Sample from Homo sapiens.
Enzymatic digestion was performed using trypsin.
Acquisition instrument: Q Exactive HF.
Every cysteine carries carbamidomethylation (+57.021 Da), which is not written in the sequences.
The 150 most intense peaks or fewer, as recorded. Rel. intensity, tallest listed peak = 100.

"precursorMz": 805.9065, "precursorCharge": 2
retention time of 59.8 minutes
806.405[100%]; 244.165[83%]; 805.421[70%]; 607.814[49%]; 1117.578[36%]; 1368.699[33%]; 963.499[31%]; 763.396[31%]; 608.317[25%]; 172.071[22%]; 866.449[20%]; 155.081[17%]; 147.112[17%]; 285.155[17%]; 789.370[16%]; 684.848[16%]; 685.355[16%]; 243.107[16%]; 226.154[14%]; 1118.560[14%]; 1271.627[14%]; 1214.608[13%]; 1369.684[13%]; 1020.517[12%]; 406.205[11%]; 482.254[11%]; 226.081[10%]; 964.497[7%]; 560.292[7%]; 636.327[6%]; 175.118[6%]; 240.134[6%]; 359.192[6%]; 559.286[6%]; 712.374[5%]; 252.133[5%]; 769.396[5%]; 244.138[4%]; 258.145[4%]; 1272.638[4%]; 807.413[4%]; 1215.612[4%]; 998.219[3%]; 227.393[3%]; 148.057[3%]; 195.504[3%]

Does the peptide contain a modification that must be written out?
No modifications to list.

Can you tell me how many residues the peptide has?
It has 18 residues.

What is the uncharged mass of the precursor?
1609.798 Da. Working: subtract the proton mass 1.00728 from the m/z, then multiply by 2.

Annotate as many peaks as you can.
175.118 -> y1 | 712.374 -> y8 | 769.396 -> y9 | 866.449 -> y10 | 963.499 -> y11 | 482.254 -> y11++ | 1020.517 -> y12 | 1117.578 -> y13 | 559.286 -> y13++ | 1214.608 -> y14 | 607.814 -> y14++ | 1271.627 -> y15 | 636.327 -> y15++ | 1368.699 -> y16 | 684.848 -> y16++ | 243.107 -> b2 | 226.081 -> b2-NH3 | 155.081 -> internal PG | 252.133 -> internal PGP | 406.205 -> internal PGPPG | 608.317 -> y14++ isotope | 685.355 -> y16++ isotope | 964.497 -> y11 isotope | 1215.612 -> y14 isotope | 1272.638 -> y15 isotope

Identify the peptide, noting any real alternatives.
NQPGPPGPPGPPGSAGAR 0.99

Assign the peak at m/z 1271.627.
m/z 1271.627 is identified as y15, representing the last 15 residues (GPPGPPGPPGSAGAR), charge 1+.

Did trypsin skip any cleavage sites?
No missed sites.